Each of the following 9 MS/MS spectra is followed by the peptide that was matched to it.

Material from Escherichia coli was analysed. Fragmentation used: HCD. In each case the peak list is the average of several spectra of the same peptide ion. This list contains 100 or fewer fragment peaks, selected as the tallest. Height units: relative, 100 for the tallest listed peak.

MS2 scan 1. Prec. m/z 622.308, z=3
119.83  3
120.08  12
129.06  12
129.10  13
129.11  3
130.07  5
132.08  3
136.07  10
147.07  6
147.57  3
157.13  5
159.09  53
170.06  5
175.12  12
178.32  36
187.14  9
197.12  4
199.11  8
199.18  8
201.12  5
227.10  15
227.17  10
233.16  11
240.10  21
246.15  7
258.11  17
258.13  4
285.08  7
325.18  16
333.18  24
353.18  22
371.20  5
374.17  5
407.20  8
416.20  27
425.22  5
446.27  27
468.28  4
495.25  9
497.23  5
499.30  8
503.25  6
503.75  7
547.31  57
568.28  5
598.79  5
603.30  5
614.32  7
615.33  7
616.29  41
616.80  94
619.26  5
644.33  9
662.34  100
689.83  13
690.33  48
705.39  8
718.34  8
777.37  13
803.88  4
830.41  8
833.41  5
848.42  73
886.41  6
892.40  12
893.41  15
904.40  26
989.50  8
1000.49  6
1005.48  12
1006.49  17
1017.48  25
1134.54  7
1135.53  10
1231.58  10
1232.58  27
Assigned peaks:
175.12 → y1
246.15 → y2
333.18 → y3
446.27 → y4
547.31 → y5
662.34 → y6
848.42 → y7
718.34 → b6
904.40 → b8
1017.48 → b9
644.33 → y6-H2O
830.41 → y7-H2O
416.20 → y7-NH3^2
989.50 → a9
616.29 → p-H2O^3
201.12 → internal-LS
129.11 → immonium R
159.09 → immonium W
Best candidate: MKETIDEGLWDTLSAR
Match confidence: 99%
Matched intensity: 43% | Residues whose order the peaks leave open: M1-D6, E7-G8

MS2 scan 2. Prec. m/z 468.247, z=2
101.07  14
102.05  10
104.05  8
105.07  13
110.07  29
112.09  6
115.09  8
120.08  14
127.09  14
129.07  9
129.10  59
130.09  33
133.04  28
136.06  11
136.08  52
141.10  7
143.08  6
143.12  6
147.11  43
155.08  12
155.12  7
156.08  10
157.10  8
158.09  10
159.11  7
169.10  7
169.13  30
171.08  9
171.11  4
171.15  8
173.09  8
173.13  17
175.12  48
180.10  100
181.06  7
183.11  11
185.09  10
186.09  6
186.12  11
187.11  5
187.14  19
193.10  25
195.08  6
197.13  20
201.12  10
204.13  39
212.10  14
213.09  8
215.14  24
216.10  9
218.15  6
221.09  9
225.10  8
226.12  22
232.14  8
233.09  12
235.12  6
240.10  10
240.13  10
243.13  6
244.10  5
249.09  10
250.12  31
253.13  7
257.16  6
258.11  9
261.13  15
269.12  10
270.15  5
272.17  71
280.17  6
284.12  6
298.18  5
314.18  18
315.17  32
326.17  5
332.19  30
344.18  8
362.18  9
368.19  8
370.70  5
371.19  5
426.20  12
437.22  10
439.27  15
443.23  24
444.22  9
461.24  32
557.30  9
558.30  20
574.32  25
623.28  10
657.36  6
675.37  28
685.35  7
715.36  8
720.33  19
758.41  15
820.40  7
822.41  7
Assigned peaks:
147.11 → y1
204.13 → y2
332.19 → y3
461.24 → y4
574.32 → y5
675.37 → y6
822.41 → y7
261.13 → b2
362.18 → b3
129.10 → y1-H2O
130.09 → y1-NH3
186.12 → y2-H2O
187.11 → y2-NH3
314.18 → y3-H2O
315.17 → y3-NH3
443.23 → y4-H2O
657.36 → y6-H2O
758.41 → y7-CH4SO
197.13 → b2-CH4SO
298.18 → b3-CH4SO
326.17 → internal-TLE-H2O
344.18 → internal-TLE
371.19 → internal-LEQ
101.07 → immonium Q
102.05 → immonium E
104.05 → immonium M
Best candidate: LM[Oxidation]TLEQGK
Match confidence: 99%
Matched intensity: 33% | Residues whose order the peaks leave open: none

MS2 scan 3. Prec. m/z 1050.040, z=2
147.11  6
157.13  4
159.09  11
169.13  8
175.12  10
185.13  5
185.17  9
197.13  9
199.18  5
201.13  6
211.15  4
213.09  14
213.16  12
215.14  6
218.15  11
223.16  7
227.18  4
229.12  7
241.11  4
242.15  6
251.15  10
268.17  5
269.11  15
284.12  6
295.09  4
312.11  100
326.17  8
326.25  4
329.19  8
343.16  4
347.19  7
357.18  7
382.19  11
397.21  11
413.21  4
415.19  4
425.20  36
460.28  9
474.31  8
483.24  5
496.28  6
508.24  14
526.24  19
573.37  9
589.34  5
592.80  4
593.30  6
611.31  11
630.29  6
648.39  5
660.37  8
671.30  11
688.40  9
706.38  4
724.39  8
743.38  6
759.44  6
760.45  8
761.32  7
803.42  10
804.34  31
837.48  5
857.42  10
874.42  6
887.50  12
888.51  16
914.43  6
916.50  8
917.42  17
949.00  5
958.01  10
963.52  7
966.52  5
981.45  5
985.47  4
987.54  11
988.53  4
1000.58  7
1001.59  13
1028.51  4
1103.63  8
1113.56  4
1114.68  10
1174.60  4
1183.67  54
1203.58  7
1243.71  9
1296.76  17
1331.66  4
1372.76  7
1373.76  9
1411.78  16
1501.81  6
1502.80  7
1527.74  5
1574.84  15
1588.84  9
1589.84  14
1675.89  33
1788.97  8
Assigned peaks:
147.11 → y1
218.15 → y2
347.19 → y3
460.28 → y4
573.37 → y5
688.40 → y6
803.42 → y7
916.50 → y8
987.54 → y9
1183.67 → y11
1296.76 → y12
1411.78 → y13
706.38 → y13^2
1574.84 → y14
1675.89 → y15
1788.97 → y16
963.52 → y17^2
201.13 → y2-NH3
329.19 → y3-H2O
268.17 → internal-PVA
326.17 → internal-DLP
415.19 → internal-AIDD
496.28 → internal-PVAID
611.31 → internal-PVAIDD
988.53 → y9 isotope
Best candidate: [Acetyl]-MHITYDLPVAIDDIIEAK
Match confidence: 99%
Matched intensity: 28% | Residues whose order the peaks leave open: P8-V9

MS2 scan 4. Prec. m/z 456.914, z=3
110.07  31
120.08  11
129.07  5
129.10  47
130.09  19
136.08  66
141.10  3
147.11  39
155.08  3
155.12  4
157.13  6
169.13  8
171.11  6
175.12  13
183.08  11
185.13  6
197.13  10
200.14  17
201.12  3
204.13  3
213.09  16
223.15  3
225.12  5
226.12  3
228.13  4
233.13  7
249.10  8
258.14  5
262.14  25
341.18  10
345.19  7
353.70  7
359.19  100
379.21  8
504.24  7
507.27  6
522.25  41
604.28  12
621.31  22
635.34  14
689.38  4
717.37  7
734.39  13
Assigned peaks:
147.11 → y1
262.14 → y2
359.19 → y3
522.25 → y4
635.34 → y5
379.21 → b3
507.27 → b4
621.31 → b5
734.39 → b6
129.10 → y1-H2O
130.09 → y1-NH3
341.18 → y3-H2O
504.24 → y4-H2O
225.12 → b2-NH3
604.28 → b5-NH3
717.37 → b6-NH3
200.14 → internal-NL-CO
213.09 → internal-PD
228.13 → internal-NL
110.07 → immonium H
136.08 → immonium Y
Best candidate: LQHQNLLYPDK
Match confidence: 99%
Matched intensity: 79% | Residues whose order the peaks leave open: L1-H3

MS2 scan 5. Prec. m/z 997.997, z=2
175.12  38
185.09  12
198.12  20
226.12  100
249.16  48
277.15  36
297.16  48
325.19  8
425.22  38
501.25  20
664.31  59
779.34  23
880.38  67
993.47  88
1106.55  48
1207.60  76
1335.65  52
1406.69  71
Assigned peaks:
175.12 → y1
501.25 → y3
664.31 → y4
779.34 → y5
880.38 → y6
993.47 → y7
1106.55 → y8
1207.60 → y9
1335.65 → y10
1406.69 → y11
277.15 → b2
249.16 → a2
185.09 → internal-SP
198.12 → internal-PQ-CO
226.12 → internal-PQ
297.16 → internal-PQA
425.22 → internal-PQAQ
Best candidate: LYSPQAQTIITDYYYR
Match confidence: 99%
Matched intensity: 99% | Residues whose order the peaks leave open: L1-Y2, S3-Q5

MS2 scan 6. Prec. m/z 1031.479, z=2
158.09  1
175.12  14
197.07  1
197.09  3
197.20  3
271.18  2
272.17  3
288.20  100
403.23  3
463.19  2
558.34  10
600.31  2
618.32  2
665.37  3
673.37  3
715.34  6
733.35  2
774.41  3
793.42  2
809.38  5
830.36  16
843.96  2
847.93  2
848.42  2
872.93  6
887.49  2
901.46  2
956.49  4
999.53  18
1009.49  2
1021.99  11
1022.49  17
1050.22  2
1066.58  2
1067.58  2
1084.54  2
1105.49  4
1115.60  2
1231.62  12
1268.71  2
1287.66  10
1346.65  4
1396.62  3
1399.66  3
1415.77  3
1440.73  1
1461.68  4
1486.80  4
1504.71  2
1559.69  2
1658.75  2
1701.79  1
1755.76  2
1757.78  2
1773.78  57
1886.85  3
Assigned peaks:
175.12 → y1
288.20 → y2
403.23 → y3
665.37 → y5
793.42 → y6
956.49 → y7
1084.54 → y8
1231.62 → y9
1346.65 → y10
1461.68 → y11
809.38 → y12^2
830.36 → b13^2
158.09 → y1-NH3
271.18 → y2-NH3
1022.49 → p-H2O^2
Best candidate: LSN[Deamidated]ERDDFQYQYVDIR
Match confidence: 99%
Matched intensity: 49% | Residues whose order the peaks leave open: L1-E4, Y12-V13

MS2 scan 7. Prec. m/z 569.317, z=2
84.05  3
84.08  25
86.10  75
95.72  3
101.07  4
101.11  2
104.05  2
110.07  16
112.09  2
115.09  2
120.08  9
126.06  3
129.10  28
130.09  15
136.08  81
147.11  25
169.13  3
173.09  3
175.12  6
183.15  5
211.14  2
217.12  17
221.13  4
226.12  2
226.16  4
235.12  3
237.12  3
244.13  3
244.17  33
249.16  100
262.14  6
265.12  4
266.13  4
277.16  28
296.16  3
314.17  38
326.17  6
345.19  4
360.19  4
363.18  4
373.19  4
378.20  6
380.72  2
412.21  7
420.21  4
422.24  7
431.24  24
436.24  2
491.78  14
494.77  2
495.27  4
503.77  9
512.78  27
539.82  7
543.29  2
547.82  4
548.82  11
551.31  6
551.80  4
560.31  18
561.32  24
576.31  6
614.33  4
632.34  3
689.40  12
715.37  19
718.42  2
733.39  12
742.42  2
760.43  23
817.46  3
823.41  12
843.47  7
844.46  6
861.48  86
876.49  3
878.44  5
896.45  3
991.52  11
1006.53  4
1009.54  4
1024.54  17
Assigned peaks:
147.11 → y1
262.14 → y2
420.21 → y4
576.31 → y5
689.40 → y6
760.43 → y7
380.72 → y7^2
861.48 → y8
431.24 → y8^2
1024.54 → y9
512.78 → y9^2
277.16 → b2
378.20 → b3
718.42 → b6
876.49 → b8
991.52 → b9
129.10 → y1-H2O
130.09 → y1-NH3
244.13 → y2-H2O
742.42 → y7-H2O
843.47 → y8-H2O
844.46 → y8-NH3
422.24 → y8-H2O^2
1006.53 → y9-H2O
503.77 → y9-H2O^2
360.19 → b3-H2O
249.16 → a2
560.31 → p-H2O^2
173.09 → internal-TA
237.12 → internal-YT-CO
265.12 → internal-YT
84.08 → immonium K-NH3
86.10 → immonium L/I
101.11 → immonium K
112.09 → immonium R-NH3
136.08 → immonium Y
Best candidate: LYTALRGTDK
Match confidence: 99%
Matched intensity: 67% | Residues whose order the peaks leave open: G7-T8

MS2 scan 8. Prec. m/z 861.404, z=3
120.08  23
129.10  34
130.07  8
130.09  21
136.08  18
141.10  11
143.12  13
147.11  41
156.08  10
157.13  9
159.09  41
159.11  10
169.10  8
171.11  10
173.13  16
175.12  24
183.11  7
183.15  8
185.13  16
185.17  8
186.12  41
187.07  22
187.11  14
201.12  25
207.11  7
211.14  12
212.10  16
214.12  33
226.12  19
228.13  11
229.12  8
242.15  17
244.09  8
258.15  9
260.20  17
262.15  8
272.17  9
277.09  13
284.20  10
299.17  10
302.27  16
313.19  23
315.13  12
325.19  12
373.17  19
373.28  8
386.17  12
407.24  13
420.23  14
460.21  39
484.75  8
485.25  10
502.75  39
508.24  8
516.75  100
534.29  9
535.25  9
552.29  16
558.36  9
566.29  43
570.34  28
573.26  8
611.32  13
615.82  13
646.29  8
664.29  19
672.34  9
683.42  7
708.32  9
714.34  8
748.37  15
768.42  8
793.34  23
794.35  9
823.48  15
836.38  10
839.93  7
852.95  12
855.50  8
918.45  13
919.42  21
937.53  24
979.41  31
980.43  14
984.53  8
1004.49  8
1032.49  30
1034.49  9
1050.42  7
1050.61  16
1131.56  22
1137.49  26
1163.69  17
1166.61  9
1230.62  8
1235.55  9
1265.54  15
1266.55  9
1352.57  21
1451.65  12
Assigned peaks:
147.11 → y1
420.23 → y3
535.25 → y4
664.29 → y5
793.34 → y6
979.41 → y7
1137.49 → y9
1265.54 → y11
1352.57 → y12
1451.65 → y13
277.09 → b2
708.32 → b5
919.42 → b7
460.21 → b7^2
1032.49 → b8
516.75 → b8^2
1131.56 → b9
566.29 → b9^2
1230.62 → b10
615.82 → b10^2
129.10 → y1-H2O
130.09 → y1-NH3
646.29 → y5-H2O
508.24 → b8-NH3^2
1004.49 → a8
325.19 → internal-PNL
120.08 → immonium F
159.09 → immonium W
794.35 → y6 isotope
980.43 → y7 isotope
1266.55 → y11 isotope
Best candidate: M[Oxidation]EQFRPNLVVSGASAWEEDSWK
Match confidence: 99%
Matched intensity: 43% | Residues whose order the peaks leave open: M1-E2, Q3-R5, P6-N7, G12-A13, S14-A15, S20-W21

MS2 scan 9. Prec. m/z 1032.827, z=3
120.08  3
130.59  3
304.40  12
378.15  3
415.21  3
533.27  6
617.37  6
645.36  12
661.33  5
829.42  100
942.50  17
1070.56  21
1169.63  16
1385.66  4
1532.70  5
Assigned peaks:
533.27 → y4
661.33 → y6
829.42 → y8
415.21 → y8^2
942.50 → y9
1070.56 → y10
1169.63 → y11
645.36 → b6
1385.66 → b13
617.37 → a6
120.08 → immonium F
Best candidate: LPSSFLPDEDQGVFM[Oxidation]TM[Oxidation]VQLPAGATQER
Match confidence: 90%
Matched intensity: 90% | Residues whose order the peaks leave open: L1-L6, P7-V13, F14-M17, P21-A22, G23-A24, T25-R28